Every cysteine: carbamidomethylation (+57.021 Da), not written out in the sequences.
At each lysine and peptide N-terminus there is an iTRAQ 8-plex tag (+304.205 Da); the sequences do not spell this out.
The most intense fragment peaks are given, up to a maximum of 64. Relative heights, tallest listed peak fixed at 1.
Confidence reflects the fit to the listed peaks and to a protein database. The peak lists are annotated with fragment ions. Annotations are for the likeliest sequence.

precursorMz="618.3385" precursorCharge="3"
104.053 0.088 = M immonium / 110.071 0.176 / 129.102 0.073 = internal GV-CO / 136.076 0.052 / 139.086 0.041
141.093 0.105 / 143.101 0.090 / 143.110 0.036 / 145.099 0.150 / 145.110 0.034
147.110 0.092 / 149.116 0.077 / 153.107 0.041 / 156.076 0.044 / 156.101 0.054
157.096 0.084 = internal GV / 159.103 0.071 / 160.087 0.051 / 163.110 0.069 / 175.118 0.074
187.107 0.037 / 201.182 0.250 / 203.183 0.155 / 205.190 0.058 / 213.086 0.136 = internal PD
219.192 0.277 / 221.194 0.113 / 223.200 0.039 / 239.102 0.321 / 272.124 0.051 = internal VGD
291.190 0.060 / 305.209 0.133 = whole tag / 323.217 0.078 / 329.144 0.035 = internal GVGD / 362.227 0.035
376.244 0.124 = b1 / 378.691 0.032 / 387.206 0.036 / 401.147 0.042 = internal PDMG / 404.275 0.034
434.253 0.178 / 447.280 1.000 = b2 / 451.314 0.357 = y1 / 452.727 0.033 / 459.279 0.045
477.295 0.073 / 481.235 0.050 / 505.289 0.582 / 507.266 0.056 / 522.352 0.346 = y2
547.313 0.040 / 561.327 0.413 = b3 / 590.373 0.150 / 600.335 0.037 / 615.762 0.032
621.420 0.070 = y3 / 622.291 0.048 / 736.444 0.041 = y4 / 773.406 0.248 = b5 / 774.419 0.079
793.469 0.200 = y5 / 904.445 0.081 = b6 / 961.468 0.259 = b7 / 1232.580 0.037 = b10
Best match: AANPDMGVGDVAK (confidence 0.99)
Mods: only the fixed ones; Mass error: -2.0 ppm; Organism: Penaeus vannamei; Order not shown by the fragments: P4-D5

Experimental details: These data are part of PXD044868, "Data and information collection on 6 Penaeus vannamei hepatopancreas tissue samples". The analysed material came from Penaeus vannamei. Recorded for this sample: material: hepatopancreas; treatment: white spot syndrome virus infection; time: 12 h post infection. The proteins underwent trypsin digestion. Instrument: Q Exactive HF.